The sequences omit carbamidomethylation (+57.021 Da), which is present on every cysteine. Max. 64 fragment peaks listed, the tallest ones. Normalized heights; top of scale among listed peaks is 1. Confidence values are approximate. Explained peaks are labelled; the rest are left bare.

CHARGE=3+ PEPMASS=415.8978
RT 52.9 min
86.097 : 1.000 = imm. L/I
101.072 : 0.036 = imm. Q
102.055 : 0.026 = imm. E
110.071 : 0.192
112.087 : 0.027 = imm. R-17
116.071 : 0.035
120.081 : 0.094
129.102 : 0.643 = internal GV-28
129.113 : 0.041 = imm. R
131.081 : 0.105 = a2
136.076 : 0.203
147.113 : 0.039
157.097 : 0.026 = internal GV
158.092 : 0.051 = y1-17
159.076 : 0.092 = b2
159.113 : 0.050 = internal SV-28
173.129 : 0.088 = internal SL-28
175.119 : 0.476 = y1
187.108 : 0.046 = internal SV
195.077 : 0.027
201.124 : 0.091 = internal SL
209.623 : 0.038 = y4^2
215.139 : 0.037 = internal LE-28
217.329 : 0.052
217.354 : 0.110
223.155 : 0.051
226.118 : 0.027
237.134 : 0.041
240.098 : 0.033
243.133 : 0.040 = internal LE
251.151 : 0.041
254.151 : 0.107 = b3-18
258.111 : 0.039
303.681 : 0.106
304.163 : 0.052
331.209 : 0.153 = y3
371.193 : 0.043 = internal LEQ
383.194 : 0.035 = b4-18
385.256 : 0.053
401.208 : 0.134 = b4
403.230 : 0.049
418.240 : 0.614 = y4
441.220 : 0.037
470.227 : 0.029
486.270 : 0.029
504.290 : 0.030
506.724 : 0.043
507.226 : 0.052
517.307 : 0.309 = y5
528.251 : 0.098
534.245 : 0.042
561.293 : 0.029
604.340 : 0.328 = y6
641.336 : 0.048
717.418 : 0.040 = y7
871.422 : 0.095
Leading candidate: ASLEQLSVSGVR, secure
Modified residues: none | Chemical formula: C52H92N16O19 | Protein: Dipeptidase (pepV, Q8DTT4) | Protein positions: 364-375 | Taxon: Streptococcus mutans

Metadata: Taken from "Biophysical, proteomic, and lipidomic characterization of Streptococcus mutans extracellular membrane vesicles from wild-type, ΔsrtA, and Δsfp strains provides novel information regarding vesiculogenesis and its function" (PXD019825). Sample species: Streptococcus mutans serotype C. Sample details: material: cytoplasmic membrane; medium: Terleckyj defined medium; genotype: wild type. Protease used: trypsin. What were the spectra measured on? Q Exactive HF.